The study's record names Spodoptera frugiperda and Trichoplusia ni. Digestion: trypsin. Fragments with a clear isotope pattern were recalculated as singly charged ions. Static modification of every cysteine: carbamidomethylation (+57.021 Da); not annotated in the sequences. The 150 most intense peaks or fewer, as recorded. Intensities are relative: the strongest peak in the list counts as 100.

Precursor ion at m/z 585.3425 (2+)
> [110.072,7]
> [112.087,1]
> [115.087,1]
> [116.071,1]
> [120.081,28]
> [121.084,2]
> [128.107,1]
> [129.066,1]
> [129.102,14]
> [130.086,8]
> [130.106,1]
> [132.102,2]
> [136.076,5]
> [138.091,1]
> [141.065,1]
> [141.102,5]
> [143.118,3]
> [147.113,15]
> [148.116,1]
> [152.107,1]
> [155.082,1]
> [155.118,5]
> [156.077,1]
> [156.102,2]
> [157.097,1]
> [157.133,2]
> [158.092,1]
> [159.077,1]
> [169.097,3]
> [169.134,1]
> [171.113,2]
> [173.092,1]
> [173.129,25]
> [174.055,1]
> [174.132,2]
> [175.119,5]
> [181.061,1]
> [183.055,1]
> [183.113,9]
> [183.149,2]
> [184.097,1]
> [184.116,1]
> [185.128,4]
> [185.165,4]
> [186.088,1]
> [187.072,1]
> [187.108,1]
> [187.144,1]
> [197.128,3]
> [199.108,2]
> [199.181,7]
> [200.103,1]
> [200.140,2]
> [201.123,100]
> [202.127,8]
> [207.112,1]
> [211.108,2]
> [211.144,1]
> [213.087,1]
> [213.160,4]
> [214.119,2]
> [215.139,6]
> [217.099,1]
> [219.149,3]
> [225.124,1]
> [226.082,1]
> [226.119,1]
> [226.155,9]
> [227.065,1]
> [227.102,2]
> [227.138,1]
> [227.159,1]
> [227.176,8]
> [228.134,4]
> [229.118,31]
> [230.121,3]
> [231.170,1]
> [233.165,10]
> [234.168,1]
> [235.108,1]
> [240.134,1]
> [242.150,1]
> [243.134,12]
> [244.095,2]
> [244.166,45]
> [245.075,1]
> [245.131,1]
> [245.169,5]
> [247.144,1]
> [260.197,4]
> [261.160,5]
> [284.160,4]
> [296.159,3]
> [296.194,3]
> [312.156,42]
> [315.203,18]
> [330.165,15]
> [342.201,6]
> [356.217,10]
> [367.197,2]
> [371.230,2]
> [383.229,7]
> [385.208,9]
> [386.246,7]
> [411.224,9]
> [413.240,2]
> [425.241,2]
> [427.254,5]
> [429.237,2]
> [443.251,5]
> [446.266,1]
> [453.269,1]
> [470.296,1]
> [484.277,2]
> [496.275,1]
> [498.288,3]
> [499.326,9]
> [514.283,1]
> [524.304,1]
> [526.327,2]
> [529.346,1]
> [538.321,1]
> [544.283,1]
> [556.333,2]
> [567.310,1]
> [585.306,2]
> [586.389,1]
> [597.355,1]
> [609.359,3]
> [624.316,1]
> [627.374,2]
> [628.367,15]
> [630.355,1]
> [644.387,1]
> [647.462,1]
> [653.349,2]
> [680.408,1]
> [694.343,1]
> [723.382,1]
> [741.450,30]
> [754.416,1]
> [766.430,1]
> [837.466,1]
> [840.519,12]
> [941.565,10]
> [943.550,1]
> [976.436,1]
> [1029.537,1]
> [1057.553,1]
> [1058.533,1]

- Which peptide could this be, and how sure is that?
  {"DLTVIEIAAPK": "99%"}

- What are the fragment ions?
  147.11 -> y(1), 244.17 -> y(2), 315.20 -> y(3), 499.33 -> y(5), 628.37 -> y(6), 741.45 -> y(7), 371.23 -> y(7)(2+), 840.52 -> y(8), 941.57 -> y(9), 229.12 -> b(2), 330.17 -> b(3), 429.24 -> b(4), 129.10 -> y(1)-H2O, 130.09 -> y(1)-NH3, 226.16 -> y(2)-H2O, 227.14 -> y(2)-NH3, 211.11 -> b(2)-H2O, 312.16 -> b(3)-H2O, 411.22 -> b(4)-H2O, 524.30 -> b(5)-H2O, 653.35 -> b(6)-H2O, 766.43 -> b(7)-H2O, 837.47 -> b(8)-H2O, 201.12 -> a(2), 141.10 -> int(AP-CO), 157.13 -> int(IA-CO), 169.10 -> int(AP), 185.13 -> int(IA), 185.17 -> int(VI-CO), 187.14 -> int(LT-CO), 197.13 -> int(LT-H2O), 213.16 -> int(VI), 215.14 -> int(LT), 225.12 -> int(IE-H2O), 240.13 -> int(AAP), 243.13 -> int(IE), 342.20 -> int(VIE), 356.22 -> int(IEI), 385.21 -> int(EIAA), 427.25 -> int(IEIA), 443.25 -> int(TVIE), 130.11 -> y(1)-H2O M+1, 148.12 -> y(1) M+1, 202.13 -> a(2) M+1, 230.12 -> b(2) M+1, 245.17 -> y(2) M+1

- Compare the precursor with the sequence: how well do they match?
  The m/z should be 585.3424 in theory, so the error is +0.1 ppm.